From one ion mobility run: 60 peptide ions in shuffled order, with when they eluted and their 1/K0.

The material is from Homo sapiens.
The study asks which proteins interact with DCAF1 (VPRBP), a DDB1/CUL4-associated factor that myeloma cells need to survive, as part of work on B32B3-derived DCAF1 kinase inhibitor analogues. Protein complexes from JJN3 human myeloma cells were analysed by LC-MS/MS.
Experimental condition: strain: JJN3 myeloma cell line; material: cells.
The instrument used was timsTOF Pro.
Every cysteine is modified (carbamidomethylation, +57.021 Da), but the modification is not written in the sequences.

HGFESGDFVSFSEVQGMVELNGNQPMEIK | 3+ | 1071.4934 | 104.3 min | 1.065
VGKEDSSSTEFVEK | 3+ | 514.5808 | 37.1 min | 0.762
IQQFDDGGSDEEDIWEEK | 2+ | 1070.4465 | 81.1 min | 1.171
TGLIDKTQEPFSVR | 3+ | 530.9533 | 66.2 min | 0.799
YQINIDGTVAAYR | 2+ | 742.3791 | 62.3 min | 0.999
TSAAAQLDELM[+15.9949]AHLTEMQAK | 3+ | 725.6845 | 100.0 min | 0.952
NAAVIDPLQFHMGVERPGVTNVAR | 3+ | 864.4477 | 86.4 min | 1.021
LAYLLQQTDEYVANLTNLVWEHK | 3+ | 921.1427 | 115.9 min | 1.136
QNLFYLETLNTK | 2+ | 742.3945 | 89.8 min | 1.007
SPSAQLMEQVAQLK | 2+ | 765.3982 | 85.9 min | 1.040
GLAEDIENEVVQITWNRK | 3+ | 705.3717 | 106.7 min | 0.934
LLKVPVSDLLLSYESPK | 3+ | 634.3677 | 97.3 min | 0.883
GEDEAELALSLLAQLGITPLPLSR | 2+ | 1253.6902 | 119.0 min | 1.338
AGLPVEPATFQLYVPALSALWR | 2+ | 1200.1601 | 117.2 min | 1.299
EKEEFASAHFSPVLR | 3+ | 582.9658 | 62.0 min | 0.869
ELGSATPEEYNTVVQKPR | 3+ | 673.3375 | 57.7 min | 0.919
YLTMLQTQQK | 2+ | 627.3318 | 56.6 min | 0.927
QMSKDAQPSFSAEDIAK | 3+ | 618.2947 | 56.0 min | 0.858
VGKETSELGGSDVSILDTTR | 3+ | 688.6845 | 69.1 min | 0.873
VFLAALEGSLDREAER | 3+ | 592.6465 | 89.3 min | 0.910
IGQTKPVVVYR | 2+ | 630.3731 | 40.9 min | 0.947
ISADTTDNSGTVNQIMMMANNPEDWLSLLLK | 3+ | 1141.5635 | 118.9 min | 1.143
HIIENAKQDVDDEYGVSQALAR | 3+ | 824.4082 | 71.0 min | 0.944
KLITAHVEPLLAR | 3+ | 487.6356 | 58.4 min | 0.869
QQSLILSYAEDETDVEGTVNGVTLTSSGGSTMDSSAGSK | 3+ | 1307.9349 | 119.3 min | 1.250
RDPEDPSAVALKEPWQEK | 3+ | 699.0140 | 63.9 min | 0.957
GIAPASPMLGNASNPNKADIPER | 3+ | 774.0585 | 66.6 min | 0.914
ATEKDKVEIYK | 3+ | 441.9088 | 32.2 min | 0.791
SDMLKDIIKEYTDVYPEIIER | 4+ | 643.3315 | 108.7 min | 0.875
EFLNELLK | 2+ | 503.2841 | 87.6 min | 0.868
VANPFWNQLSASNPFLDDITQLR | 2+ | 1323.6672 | 114.6 min | 1.339
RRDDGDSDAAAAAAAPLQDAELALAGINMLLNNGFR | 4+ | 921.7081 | 118.9 min | 1.077
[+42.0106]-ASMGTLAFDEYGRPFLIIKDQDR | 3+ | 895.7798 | 105.3 min | 1.048
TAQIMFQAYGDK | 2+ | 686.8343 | 66.8 min | 0.951
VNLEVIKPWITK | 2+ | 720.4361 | 86.6 min | 1.044
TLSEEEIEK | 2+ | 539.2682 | 42.9 min | 0.860
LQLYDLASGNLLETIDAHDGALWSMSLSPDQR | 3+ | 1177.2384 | 114.0 min | 1.145
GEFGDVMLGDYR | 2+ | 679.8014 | 84.6 min | 0.960
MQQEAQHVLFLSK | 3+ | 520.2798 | 61.2 min | 0.807
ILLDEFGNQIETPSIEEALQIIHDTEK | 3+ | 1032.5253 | 113.4 min | 1.171
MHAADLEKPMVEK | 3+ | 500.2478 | 43.7 min | 0.857
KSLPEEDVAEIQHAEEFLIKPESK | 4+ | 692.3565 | 93.4 min | 0.921
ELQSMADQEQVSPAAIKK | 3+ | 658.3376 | 56.6 min | 0.911
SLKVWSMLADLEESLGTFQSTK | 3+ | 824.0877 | 114.9 min | 0.978
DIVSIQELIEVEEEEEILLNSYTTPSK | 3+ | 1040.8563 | 118.8 min | 1.188
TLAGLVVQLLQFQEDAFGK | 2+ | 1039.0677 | 118.9 min | 1.228
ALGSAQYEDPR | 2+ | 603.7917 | 42.2 min | 0.937
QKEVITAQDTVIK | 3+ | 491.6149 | 47.4 min | 0.779
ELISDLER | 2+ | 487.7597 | 51.7 min | 0.852
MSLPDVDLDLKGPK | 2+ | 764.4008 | 85.7 min | 1.052
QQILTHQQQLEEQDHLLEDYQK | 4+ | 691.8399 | 68.6 min | 0.955
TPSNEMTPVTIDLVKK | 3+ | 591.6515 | 70.8 min | 0.872
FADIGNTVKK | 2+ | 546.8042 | 39.3 min | 0.901
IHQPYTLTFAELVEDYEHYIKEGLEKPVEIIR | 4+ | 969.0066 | 113.3 min | 1.121
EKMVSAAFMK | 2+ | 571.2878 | 48.6 min | 0.885
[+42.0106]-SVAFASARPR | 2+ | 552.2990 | 52.8 min | 0.911
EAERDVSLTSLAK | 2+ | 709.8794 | 52.9 min | 0.997
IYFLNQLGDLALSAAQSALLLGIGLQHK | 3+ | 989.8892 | 119.0 min | 1.191
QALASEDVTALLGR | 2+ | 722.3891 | 88.6 min | 0.993
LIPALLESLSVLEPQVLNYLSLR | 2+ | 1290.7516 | 119.0 min | 1.377